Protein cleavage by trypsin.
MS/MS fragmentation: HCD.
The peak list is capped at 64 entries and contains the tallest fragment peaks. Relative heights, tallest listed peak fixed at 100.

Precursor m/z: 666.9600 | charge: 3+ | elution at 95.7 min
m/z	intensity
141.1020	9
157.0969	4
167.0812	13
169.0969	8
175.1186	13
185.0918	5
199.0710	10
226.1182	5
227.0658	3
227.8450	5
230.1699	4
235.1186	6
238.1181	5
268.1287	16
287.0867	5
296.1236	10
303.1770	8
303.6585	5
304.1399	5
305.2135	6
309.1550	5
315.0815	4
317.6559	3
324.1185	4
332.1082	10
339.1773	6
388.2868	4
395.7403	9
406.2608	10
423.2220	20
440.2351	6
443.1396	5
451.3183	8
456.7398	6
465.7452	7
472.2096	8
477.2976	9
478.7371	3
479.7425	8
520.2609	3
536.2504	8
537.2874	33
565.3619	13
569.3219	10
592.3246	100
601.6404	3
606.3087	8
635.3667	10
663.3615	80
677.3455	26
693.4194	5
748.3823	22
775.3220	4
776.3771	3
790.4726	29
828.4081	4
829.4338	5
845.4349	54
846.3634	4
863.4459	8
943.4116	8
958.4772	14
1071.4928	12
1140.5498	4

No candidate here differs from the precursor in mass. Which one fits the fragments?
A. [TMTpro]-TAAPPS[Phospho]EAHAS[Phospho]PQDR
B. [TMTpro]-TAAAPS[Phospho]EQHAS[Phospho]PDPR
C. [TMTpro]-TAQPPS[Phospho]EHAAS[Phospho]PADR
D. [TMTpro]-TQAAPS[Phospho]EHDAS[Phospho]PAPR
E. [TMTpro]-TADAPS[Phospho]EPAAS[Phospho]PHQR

Selected: E, [TMTpro]-TADAPS[Phospho]EPAAS[Phospho]PHQR. Matching the b and y ions to the spectrum gives 3 for A, 3 for B, 3 for C, 2 for D and 12 for E.

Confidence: 0.99
Peak labels:
m/z 175.12: y1 +R
m/z 303.18: y2 +Q
m/z 440.24: y3 +H
m/z 537.29: y4 +P
m/z 775.32: y6 +AS[Phospho]
m/z 846.36: y7 +A
m/z 943.41: y8 +P
m/z 472.21: y8^2
m/z 406.26: b1 +[TMTpro]-T
m/z 477.30: b2 +A
m/z 592.32: b3 +D
m/z 663.36: b4 +A
m/z 520.26: y4-17
m/z 606.31: y5-98
m/z 303.66: y5-98^2
m/z 677.35: y6-98
m/z 339.18: y6-98^2
m/z 748.38: y7-98
m/z 845.43: y8-98
m/z 423.22: y8-98^2
m/z 829.43: b6-98
m/z 958.48: b7-98
m/z 635.37: a4
m/z 141.10: int. AP-28
m/z 169.10: int. AP
m/z 235.12: int. PH
m/z 305.21: cleaved tag